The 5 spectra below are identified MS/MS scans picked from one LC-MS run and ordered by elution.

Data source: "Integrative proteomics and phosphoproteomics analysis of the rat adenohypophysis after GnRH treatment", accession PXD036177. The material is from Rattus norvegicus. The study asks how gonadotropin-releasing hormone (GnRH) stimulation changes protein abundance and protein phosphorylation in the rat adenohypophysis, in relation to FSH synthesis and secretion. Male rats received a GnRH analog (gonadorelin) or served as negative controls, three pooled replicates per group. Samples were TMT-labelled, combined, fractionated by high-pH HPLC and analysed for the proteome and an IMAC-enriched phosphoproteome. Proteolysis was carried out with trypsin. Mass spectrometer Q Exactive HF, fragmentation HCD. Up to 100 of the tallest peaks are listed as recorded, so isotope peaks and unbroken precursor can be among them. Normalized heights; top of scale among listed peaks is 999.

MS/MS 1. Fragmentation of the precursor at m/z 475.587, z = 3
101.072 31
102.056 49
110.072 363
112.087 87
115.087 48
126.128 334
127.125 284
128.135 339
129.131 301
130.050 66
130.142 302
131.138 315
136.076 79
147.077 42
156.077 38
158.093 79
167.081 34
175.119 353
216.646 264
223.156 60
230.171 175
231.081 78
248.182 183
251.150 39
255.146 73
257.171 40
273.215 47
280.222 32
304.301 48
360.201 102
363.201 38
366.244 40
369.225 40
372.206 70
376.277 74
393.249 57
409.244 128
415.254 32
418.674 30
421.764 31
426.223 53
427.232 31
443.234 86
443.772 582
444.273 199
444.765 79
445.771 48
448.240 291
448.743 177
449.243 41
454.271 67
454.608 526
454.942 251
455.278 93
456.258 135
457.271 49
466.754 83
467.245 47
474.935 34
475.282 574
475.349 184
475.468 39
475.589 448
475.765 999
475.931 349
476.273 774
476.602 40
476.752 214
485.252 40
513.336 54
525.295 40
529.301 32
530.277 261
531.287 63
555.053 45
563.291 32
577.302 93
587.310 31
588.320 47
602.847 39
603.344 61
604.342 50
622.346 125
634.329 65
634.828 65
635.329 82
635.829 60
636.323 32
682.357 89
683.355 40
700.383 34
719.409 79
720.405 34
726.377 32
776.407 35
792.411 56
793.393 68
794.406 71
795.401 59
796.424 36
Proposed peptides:
- (tmt)-AGGDGRPEPSPR (secure, 99%)
Precursor neutral mass: 1423.739 Da
Specificity: one end was not made by the enzyme
Stretches of unproven order: A1-G3, P7-E8, P9-S10
Fragment matches: y1 +R 175.119; y4 +PSP 456.258; y6 +PE 682.357; y8^2+ +GR 448.240; b3 +(tmt)-AGG 415.254; b4 +D 530.277; b5 +G 587.310; b6^2+ +R 372.206; b8^2+ +PE 485.252; b10^2+ +PS 577.302; y1-17 158.093; y2-17 255.146; b6-17 726.377; b6-18^2+ 363.201; a1 273.215; p^3+ 475.589; immonium E 102.056; immonium R-17 112.087; cleaved tag 230.171; tag reporter 126.128; tag reporter 127.125; tag reporter 128.135; tag reporter 129.131; tag reporter 130.142; tag reporter 131.138; y8^2+ M+1 448.743; y8^2+ M+2 449.243; y6 M+1 683.355

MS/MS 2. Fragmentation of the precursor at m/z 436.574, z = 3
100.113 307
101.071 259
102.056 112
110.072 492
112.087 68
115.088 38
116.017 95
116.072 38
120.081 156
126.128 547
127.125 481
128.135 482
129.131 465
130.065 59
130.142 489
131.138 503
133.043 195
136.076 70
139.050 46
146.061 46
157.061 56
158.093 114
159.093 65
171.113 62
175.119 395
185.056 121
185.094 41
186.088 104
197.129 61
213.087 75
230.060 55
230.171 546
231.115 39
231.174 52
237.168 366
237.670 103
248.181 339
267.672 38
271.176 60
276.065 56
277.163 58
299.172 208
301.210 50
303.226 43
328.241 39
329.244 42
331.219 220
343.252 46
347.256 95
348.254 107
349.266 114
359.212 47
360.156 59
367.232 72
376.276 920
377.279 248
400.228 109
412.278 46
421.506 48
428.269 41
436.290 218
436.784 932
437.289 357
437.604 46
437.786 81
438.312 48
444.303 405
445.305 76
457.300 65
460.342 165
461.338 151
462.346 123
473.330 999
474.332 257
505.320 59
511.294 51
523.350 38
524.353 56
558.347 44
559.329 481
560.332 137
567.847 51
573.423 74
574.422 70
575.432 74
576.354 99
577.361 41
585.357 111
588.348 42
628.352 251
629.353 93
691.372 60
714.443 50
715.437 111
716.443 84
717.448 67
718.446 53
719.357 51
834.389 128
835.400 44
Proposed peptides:
- (tmt)-TLDC(cam)DPK(tmt) with an M+1 precursor (secure, 98%)
Precursor neutral mass: 1306.700 Da (M+1 peak)
Stretches of unproven order: none
Fragment matches: y1 +K(tmt) 376.276; y2 +P 473.330; y2^2+ 237.168; b1 +(tmt)-T 331.219; b2 +L 444.303; b3 +D 559.329; b4 +C(cam) 719.357; b5 +D 834.389; a1 303.226; immonium C(cam) 133.043; cleaved tag 230.171; tag reporter 126.128; tag reporter 127.125; tag reporter 128.135; tag reporter 129.131; tag reporter 130.142; tag reporter 131.138; cleaved tag M+1 231.174; y2^2+ M+1 237.670; y1 M+1 377.279; b2 M+1 445.305; y2 M+1 474.332; b3 M+1 560.332

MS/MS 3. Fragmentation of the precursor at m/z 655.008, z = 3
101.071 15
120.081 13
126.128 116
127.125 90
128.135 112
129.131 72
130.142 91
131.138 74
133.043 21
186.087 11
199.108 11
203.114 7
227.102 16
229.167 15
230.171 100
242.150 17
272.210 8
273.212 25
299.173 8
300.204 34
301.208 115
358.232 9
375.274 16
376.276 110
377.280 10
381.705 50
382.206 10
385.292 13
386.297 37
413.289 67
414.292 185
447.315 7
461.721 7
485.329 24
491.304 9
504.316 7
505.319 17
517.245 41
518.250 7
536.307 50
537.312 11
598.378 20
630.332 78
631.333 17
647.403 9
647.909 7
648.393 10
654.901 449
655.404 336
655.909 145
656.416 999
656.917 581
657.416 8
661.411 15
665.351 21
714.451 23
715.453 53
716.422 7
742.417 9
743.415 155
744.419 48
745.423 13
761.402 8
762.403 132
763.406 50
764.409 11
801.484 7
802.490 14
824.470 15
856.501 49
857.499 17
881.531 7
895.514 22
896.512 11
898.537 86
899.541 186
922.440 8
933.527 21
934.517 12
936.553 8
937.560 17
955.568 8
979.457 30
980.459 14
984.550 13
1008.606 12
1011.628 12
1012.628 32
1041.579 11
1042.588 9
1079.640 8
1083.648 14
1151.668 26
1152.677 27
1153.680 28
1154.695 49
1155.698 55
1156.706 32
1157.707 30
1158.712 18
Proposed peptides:
- (tmt)-DGDLIIQGC(cam)PEC(cam)K(tmt) (secure, 99%)
Precursor neutral mass: 1962.002 Da
Specificity: one end was not made by the enzyme
Stretches of unproven order: D1-D3
Fragment matches: y1 +K(tmt) 376.276; y2 +C(cam) 536.307; y3 +E 665.351; y4 +P 762.403; y4^2+ 381.705; y5 +C(cam) 922.440; y5^2+ 461.721; y6 +G 979.457; b3 +(tmt)-DGD 517.245; b4 +L 630.332; b5 +I 743.415; b6 +I 856.501; b7 +Q 984.550; b8 +G 1041.579; internal IQG 299.173; immonium Q 101.071; immonium C(cam) 133.043; cleaved tag 230.171; tag reporter 126.128; tag reporter 127.125; tag reporter 128.135; tag reporter 129.131; tag reporter 130.142; tag reporter 131.138; y1 M+1 377.280; y4^2+ M+1 382.206; b3 M+1 518.250; y2 M+1 537.312; b4 M+1 631.333; b5 M+1 744.419; b5 M+2 745.423; y4 M+1 763.406; y4 M+2 764.409; b6 M+1 857.499; y6 M+1 980.459; b8 M+1 1042.588

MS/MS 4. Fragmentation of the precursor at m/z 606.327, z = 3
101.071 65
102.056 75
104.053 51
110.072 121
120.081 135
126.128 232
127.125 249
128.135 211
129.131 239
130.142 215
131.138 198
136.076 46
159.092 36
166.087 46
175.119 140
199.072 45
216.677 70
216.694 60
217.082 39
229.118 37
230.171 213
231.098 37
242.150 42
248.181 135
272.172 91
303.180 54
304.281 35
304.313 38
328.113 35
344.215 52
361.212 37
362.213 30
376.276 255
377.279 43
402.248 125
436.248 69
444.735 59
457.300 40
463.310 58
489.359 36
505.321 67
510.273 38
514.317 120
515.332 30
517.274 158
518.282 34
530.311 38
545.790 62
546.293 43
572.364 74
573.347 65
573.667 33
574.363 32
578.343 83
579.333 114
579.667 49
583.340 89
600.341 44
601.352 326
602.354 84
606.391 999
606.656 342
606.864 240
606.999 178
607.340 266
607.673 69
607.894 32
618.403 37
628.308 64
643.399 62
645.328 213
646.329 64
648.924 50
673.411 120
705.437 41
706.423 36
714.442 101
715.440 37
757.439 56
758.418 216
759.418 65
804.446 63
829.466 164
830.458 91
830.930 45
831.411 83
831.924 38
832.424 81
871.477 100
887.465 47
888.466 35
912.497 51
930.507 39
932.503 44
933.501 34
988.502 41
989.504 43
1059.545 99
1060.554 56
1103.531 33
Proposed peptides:
- (tmt)-NLGSIN(deam)TELQDVQR (secure, 99%)
Precursor neutral mass: 1815.959 Da
Stretches of unproven order: none
Fragment matches: y1 +R 175.119; y2 +Q 303.180; y3 +V 402.248; y4 +D 517.274; y5 +Q 645.328; y6 +L 758.418; y7 +E 887.465; y8 +T 988.502; y9 +N(deam) 1103.531; b1 +(tmt)-N 344.215; b2 +L 457.300; b3 +G 514.317; b4 +S 601.352; b5 +I 714.442; b6 +N(deam) 829.466; b7 +T 930.507; b8 +E 1059.545; y5-17 628.308; b4-18 583.340; b7-18 912.497; immonium Q 101.071; immonium E 102.056; cleaved tag 230.171; tag reporter 126.128; tag reporter 127.125; tag reporter 128.135; tag reporter 129.131; tag reporter 130.142; tag reporter 131.138; y4 M+1 518.282; b4 M+1 602.354; y5 M+1 646.329; b5 M+1 715.440; y6 M+1 759.418; y7 M+1 888.466; y8 M+1 989.504; b8 M+1 1060.554

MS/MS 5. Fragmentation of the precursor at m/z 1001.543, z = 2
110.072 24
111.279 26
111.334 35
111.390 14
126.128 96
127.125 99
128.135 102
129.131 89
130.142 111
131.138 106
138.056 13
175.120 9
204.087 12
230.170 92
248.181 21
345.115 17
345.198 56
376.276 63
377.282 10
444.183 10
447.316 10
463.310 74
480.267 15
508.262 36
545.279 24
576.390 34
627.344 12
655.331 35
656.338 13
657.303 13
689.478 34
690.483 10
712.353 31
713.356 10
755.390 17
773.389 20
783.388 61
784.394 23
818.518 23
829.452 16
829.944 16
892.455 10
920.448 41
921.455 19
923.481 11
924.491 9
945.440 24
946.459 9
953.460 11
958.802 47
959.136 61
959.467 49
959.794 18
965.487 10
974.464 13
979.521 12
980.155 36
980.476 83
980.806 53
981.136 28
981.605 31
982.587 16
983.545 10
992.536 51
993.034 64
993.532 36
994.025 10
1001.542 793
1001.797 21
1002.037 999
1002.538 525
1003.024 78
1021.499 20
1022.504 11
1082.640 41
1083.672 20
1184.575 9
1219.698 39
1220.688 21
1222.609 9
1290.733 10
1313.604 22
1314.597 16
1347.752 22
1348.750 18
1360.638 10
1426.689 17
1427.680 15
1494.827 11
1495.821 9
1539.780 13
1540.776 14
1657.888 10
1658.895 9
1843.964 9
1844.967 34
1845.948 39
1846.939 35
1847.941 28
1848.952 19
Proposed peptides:
- (tmt)-DYFGAHTYELLSK(tmt) (secure, 99%)
Precursor neutral mass: 2001.071 Da
Stretches of unproven order: none
Fragment matches: y1 +K(tmt) 376.276; y2 +S 463.310; y3 +L 576.390; y4 +L 689.478; y5 +E 818.518; y7 +TY 1082.640; y8 +H 1219.698; y9 +A 1290.733; y10 +G 1347.752; y11 +F 1494.827; y12 +Y 1657.888; y12^2+ 829.452; b1 +(tmt)-D 345.198; b2 +Y 508.262; b3 +F 655.331; b4 +G 712.353; b5 +A 783.388; b6 +H 920.448; b7 +T 1021.499; b8 +Y 1184.575; b9 +E 1313.604; b9^2+ 657.303; b10 +L 1426.689; b11 +L 1539.780; a2 480.267; a3 627.344; a5 755.390; a6 892.455; p-18^2+ 992.536; p^2+ 1001.542; immonium H 110.072; cleaved tag 230.170; tag reporter 126.128; tag reporter 127.125; tag reporter 128.135; tag reporter 129.131; tag reporter 130.142; tag reporter 131.138; y1 M+1 377.282; b3 M+1 656.338; y4 M+1 690.483; b4 M+1 713.356; b5 M+1 784.394; b6 M+1 921.455; p-18^2+ M+1 993.034; p-18^2+ M+2 993.532; p^2+ M+1 1002.037; p^2+ M+2 1002.538; b7 M+1 1022.504; b9 M+1 1314.597; y10 M+1 1348.750; b10 M+1 1427.680; y11 M+1 1495.821; b11 M+1 1540.776; y12 M+1 1658.895